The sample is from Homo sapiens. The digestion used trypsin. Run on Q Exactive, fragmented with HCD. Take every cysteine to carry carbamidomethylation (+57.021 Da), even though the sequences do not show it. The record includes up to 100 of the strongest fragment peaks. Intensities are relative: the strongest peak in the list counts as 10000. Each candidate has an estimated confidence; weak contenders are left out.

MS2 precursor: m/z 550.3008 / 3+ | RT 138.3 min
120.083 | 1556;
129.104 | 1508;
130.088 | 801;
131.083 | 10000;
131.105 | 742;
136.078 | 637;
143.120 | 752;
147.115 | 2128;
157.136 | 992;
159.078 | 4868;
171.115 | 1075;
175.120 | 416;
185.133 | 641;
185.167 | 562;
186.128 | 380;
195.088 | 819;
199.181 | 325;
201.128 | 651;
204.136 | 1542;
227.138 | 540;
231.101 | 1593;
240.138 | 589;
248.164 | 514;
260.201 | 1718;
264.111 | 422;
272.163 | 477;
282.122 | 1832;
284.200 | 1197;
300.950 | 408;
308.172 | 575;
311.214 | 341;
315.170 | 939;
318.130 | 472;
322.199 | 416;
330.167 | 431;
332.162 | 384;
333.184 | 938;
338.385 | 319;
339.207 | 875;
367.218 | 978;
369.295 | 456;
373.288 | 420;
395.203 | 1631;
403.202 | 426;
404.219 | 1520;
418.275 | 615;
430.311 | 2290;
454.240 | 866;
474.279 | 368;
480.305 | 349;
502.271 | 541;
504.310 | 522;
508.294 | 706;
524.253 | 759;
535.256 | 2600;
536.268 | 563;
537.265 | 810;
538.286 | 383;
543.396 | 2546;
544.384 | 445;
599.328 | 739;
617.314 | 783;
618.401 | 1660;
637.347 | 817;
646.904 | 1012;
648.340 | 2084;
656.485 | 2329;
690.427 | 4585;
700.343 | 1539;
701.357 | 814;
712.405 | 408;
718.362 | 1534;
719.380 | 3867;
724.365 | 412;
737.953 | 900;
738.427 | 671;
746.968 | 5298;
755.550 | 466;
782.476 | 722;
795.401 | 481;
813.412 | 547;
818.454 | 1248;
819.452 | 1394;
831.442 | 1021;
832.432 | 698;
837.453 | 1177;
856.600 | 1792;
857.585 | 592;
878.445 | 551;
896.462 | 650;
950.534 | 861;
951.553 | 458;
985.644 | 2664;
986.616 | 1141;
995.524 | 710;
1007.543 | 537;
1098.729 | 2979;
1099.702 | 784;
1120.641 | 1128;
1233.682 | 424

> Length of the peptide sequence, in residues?
Peptide length = 16 residues.

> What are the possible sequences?
YPAAVDTIVAIMAEGK (secure, 99%)

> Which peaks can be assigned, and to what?
m/z 129.104: y_1-H2O
m/z 130.088: y_1-NH3
m/z 136.078: Imm-Y
m/z 147.115: y_1
m/z 204.136: y_2
m/z 315.170: y_3-H2O
m/z 332.162: b_3
m/z 333.184: y_3
m/z 403.202: b_4
m/z 404.219: y_4
m/z 474.279: a_5
m/z 502.271: b_5
m/z 535.256: y_5
m/z 648.340: y_6
m/z 700.343: b_7-H2O
m/z 701.357: y_7-H2O
m/z 718.362: b_7
m/z 719.380: y_7
m/z 813.412: b_8-H2O
m/z 818.454: y_8
m/z 831.442: b_8

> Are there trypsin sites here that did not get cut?
None.